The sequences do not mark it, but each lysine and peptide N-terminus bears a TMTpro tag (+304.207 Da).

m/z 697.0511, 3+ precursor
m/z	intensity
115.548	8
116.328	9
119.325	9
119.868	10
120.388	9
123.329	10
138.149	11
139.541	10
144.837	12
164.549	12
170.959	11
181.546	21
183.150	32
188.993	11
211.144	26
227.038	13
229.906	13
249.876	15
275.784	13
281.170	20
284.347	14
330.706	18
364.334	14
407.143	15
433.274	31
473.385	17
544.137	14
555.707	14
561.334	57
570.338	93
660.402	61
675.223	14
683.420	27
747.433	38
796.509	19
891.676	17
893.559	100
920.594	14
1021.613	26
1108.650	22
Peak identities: 570.34 = y5, 683.42 = y6, 796.51 = y7, 893.56 = y8, 1021.61 = y10, 1108.65 = y11, 433.27 = b1, 561.33 = b2, 660.40 = b3, 747.43 = b4, 183.15 = internal-PL-CO, 211.14 = internal-PL
Best candidate: QQVSSM[Oxidation]SGAPLLPQGLR [secure, 99%]
PTMs: oxidation on M6; Theoretical neutral mass: 2088.1322 Da; Precursor mass error: -0.4 ppm; Backbone bonds with an ion: 10 of 16; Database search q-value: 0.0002; Source protein: Microtubule-associated protein tau (Mapt, P10637); Residues the ladder does not order: S5-M6, G8-A9, P13-R17

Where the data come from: The analysed material came from Mus musculus. The study asks whether chronic fluoxetine treatment in young adulthood changes the synaptic proteome of the cerebral cortex in the Ts65Dn Down syndrome mouse model compared with euploid littermates. Male trisomic and euploid mice received fluoxetine or water from 28 to 88 days of age (4 per group), and synaptic fractions were compared by multiplexed quantitative proteomics. Experimental condition: strain: Ts65Dn x B6C3F1 offspring; material: cerebral cortex synaptic fraction; extract: Triton-insoluble synaptic fraction. Digestion enzyme: trypsin. Acquisition instrument: Orbitrap Fusion.